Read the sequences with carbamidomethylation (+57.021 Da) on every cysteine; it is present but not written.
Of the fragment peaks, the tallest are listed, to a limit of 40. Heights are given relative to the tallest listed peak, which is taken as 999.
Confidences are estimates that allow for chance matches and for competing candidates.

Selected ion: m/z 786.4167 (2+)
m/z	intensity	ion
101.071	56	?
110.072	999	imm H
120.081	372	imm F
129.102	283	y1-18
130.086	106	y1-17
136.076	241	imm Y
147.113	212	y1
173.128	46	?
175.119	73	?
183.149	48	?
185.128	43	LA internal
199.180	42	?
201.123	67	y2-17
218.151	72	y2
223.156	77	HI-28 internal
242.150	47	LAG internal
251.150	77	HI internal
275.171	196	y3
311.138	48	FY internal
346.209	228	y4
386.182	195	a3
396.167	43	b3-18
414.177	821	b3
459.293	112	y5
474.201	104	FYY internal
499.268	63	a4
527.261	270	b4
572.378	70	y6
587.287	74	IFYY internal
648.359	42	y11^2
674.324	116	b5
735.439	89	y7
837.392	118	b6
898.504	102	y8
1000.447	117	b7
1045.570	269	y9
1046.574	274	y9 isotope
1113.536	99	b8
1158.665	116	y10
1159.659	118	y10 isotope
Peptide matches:
1. [Formyl]-TFHIFYYLLAGAK (moderate)
2. T[Formyl]FHIFYYLLAGAK (very weak)
Positional isomers that this scan does not fully resolve.
Source protein: Myosin-11 (Myh11, O08638)
Protein positions: 280-292
Protein's organism: Mus musculus
Precursor neutral mass: 1570.819 Da

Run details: The specimen is from Mus musculus. Conditions of this sample: genotype: wild type; material: bladder; extract: integral membrane fraction (carbonate-extracted); time: adult. Cleavage enzyme: trypsin.